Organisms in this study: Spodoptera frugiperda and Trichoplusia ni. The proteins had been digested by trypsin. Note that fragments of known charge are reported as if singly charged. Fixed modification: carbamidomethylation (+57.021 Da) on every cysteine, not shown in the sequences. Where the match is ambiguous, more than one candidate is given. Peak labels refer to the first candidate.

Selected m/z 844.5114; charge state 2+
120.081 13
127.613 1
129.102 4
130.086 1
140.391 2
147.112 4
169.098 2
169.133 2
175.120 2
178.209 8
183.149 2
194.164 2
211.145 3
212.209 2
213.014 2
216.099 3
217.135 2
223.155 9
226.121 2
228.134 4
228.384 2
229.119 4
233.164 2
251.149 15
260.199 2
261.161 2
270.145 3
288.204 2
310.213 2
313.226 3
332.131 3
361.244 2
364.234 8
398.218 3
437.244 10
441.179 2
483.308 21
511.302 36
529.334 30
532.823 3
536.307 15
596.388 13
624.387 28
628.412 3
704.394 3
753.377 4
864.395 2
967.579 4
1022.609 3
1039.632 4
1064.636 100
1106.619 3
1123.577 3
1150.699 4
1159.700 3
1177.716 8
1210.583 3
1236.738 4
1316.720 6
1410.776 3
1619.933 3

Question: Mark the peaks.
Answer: y10 at 1064.636 | b4 at 511.302 | y5 at 529.334 | b5 at 624.387 | a4 at 483.308 | PPEIV internal at 536.307 | LH internal at 251.149 | imm(F) at 120.081 | a5 at 596.388 | LH-CO internal at 223.155 | y11 at 1177.716 | LHL internal at 364.234 | y1 at 147.112 | y1-H2O at 129.102 | y9 at 967.579 | y10++ at 532.823 | b10 at 1159.700 | FLH internal at 398.218 | LP internal at 211.145 | PAT internal at 270.145 | y6 at 628.412 | b2 at 261.161 | y2 at 260.199 | PA internal at 169.098 | IVP internal at 310.213 | y3 at 361.244 | a2 at 233.164 | LP-CO internal at 183.149 | y1-NH3 at 130.086

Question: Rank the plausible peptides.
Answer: IFLHLPPEIVPATLK (99%)